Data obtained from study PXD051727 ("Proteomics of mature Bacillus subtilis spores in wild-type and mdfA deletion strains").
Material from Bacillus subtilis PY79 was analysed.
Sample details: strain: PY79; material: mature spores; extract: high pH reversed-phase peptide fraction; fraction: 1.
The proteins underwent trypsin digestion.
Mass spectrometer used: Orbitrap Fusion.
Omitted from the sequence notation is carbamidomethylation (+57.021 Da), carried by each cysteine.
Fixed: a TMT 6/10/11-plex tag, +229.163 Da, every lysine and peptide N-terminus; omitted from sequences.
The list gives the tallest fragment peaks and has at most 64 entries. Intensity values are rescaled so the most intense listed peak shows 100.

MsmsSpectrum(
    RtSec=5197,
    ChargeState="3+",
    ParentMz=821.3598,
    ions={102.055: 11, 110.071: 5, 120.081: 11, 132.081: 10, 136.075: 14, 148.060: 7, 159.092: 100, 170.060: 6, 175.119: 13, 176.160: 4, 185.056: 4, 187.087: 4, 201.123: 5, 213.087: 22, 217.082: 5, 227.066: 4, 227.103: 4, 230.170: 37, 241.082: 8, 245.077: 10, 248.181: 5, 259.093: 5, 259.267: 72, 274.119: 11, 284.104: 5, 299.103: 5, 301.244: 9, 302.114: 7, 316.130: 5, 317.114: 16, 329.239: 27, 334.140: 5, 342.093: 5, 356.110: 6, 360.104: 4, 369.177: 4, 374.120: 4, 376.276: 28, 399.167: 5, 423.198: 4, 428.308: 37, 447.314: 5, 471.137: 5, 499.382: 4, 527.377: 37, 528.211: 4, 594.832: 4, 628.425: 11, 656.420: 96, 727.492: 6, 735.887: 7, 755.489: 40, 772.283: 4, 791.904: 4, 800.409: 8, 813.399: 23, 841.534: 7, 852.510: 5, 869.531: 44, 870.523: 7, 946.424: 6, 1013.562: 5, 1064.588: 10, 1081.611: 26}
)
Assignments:
148.060,y1 +E
334.140,y2 +W
329.239,b1 +V
428.308,b2 +V
527.377,b3 +V
656.420,b4 +E
755.489,b5 +V
869.531,b6 +N
1081.611,b8 +PD
316.130,y2-H2O
852.510,b6-NH3
1064.588,b8-NH3
301.244,a1
499.382,a3
628.425,a4
727.492,a5
841.534,a6
213.087,PD internal
217.082,ED-CO internal
227.066,ED-H2O internal
241.082,EE-H2O internal
245.077,ED internal
259.093,EE internal
274.119,DW-CO internal
302.114,DW internal
342.093,EDD-H2O internal
356.110,EED-H2O internal
360.104,EDD internal
374.120,EED internal
399.167,PDW internal
528.211,PDWE internal
772.283,PDWEED internal
102.055,Imm-E
159.092,Imm-W
230.170,cleaved tag
Matches:
1. VVVEVNPDWEEDDEEDWE | confident, 99%
Molecular formula: C105[13C]4H153N22[15N]O42 | Calculated mass: 2461.0648 Da | Precursor mass error: -2.9 ppm | Matched intensity: 68% | Observed mass: 2461.058 Da | Stretches of unproven order: P7-D8, W9-D16